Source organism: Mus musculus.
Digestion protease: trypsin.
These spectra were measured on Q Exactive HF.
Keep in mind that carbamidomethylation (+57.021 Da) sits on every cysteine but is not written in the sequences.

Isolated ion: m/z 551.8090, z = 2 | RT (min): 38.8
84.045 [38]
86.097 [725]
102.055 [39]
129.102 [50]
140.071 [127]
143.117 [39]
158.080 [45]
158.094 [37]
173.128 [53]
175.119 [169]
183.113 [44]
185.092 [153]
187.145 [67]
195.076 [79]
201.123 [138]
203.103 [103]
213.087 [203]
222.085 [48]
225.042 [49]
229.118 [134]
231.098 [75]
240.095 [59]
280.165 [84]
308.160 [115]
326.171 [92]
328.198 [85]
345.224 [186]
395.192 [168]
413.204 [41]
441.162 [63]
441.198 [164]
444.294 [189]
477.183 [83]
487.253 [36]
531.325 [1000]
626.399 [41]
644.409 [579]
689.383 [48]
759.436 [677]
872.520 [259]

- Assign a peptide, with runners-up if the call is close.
  ETLDISVGLR
Chance of being right: 0.99

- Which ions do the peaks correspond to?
  84.05: imm. E-H2O, 86.10: imm. L/I, 102.06: a(1), 158.09: y(1)-NH3, 173.13: internal IS-CO, 175.12: y(1), 183.11: internal IS-H2O, 201.12: internal IS, 203.10: a(2), 213.09: b(2)-H2O, 229.12: internal LD, 231.10: b(2), 326.17: b(3)-H2O, 328.20: y(3)-NH3, 345.22: y(3), 441.20: b(4)-H2O, 444.29: y(4), 531.33: y(5), 626.40: y(6)-H2O, 644.41: y(6), 759.44: y(7), 872.52: y(8)

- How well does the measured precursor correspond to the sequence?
  We calculate m/z 551.8088, so the error is +0.4 ppm.